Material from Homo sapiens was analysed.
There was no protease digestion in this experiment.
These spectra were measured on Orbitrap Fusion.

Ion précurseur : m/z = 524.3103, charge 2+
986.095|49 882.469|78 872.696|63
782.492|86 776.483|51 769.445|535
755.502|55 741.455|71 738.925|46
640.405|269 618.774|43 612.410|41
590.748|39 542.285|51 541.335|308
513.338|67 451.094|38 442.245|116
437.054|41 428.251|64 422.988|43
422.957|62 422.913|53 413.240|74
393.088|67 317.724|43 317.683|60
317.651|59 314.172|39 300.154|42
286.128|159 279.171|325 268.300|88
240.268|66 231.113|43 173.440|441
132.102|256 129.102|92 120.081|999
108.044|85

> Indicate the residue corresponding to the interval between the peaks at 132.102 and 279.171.
Here the gap is 147.069, a match for phenylalanine (F) with its residue mass of 147.068.

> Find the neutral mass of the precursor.
1046.606 Da, i.e. (m/z − 1.00728) × 2.

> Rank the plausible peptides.
KVAELVEFL, very high

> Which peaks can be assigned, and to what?
120.081 Imm-F, 769.445 b_7, 279.171 y_2, 541.335 b_5, 640.405 b_6, 132.102 y_1, 413.240 int(VAEL), 741.455 a_7, 513.338 a_5, 428.251 b_4, 300.154 int(VAE), 612.410 a_6, 314.172 int(AEL)

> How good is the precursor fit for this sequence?
Calc. m/z 524.3079, error +4.6 ppm.